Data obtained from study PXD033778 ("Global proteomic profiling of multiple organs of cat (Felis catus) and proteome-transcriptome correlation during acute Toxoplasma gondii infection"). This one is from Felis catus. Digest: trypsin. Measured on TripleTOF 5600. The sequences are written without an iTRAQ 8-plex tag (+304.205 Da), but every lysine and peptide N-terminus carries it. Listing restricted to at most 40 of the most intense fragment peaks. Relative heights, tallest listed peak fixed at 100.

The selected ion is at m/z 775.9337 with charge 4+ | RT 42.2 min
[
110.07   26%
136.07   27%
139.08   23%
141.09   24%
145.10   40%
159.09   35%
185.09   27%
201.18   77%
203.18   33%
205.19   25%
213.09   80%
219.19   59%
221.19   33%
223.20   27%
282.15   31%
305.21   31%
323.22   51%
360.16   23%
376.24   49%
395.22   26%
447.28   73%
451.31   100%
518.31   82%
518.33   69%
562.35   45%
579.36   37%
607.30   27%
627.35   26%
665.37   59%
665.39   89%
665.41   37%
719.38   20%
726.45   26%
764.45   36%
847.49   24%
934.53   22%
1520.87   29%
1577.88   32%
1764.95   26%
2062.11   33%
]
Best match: GATDDKGPVAGWLNALEAFQK
Posterior probability: 90%
Source protein: Cytosolic non-specific dipeptidase (CNDP2, A0ABI7X4T6) | Position in protein: 129-149 | Protein's organism: Felis catus | Neutral mass: 3099.706 Da | Order not shown by the fragments: G1-G7, P8-A10, W12-A15, L16-A18, F19-Q20
Fragment matches: 305.21 is tag ion, 451.31 is y1, 562.35 is y2-17, 627.35 is b7^2, 726.45 is y3, 1520.87 is b10, 1577.88 is b11, 2062.11 is b15